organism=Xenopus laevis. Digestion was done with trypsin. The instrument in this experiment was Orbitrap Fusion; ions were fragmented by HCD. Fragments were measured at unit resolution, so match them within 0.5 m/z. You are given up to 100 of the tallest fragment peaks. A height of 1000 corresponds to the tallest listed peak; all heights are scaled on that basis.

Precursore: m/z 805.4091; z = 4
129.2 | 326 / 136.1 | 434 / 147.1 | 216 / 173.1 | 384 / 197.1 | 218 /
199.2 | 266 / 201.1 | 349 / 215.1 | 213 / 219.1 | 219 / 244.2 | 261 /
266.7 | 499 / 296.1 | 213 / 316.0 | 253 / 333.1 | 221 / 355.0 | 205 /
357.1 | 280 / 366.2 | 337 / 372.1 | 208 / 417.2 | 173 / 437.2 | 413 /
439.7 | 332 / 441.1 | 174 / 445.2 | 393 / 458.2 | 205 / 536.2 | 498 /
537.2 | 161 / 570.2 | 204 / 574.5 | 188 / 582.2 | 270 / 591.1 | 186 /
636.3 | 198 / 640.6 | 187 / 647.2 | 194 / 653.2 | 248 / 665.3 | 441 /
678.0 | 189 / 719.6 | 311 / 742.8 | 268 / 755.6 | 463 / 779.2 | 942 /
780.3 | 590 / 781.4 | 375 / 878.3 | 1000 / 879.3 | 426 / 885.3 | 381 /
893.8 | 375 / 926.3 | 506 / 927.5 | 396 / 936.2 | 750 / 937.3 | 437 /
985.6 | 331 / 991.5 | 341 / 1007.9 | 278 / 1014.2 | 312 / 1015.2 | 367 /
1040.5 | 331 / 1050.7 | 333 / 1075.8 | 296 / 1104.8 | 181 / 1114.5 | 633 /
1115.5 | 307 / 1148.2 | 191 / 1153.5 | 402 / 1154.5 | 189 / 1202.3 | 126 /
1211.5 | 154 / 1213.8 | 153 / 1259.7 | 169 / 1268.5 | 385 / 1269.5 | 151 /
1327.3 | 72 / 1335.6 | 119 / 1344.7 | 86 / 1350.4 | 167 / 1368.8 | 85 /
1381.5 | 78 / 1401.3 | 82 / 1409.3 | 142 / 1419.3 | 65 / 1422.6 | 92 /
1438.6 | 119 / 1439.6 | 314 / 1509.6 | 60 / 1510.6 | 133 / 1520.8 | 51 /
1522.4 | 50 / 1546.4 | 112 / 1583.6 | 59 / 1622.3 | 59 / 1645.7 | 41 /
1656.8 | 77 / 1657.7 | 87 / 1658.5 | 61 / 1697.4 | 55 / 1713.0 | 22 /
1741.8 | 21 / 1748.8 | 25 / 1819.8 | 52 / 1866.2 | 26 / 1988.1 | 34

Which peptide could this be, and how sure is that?
(ac)-SHVAVENVLSLDQQFAGLDLNSADAHGAGIK
How sure: very strong

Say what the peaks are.
147.1 -> y1, 445.2 -> y5, 582.2 -> y6, 653.2 -> y7, 926.3 -> y10, 1040.5 -> y11, 1153.5 -> y12, 1268.5 -> y13, 1381.5 -> y14, 1438.6 -> y15, 719.6 -> y15(2+), 1509.6 -> y16, 755.6 -> y16(2+), 1656.8 -> y17, 1014.2 -> y20(2+), 1114.5 -> y22(2+), 366.2 -> b3, 437.2 -> b4, 219.1 -> b4(2+), 536.2 -> b5, 665.3 -> b6, 333.1 -> b6(2+), 779.2 -> b7, 878.3 -> b8, 439.7 -> b8(2+), 991.5 -> b9, 636.3 -> y7-NH3, 1211.5 -> y24-H2O(2+), 647.2 -> b6-H2O, 1819.8 -> b17-H2O, 537.2 -> b5 13C, 780.3 -> b7 13C, 879.3 -> b8 13C, 1154.5 -> y12 13C, 1269.5 -> y13 13C, 1657.7 -> y17 13C

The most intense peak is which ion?
The signal at m/z 878.3 is annotated b8: the first 8 residues (SHVAVENV), charge 1+.

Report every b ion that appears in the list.
b3, b4, b5, b6, b7, b8 and b9.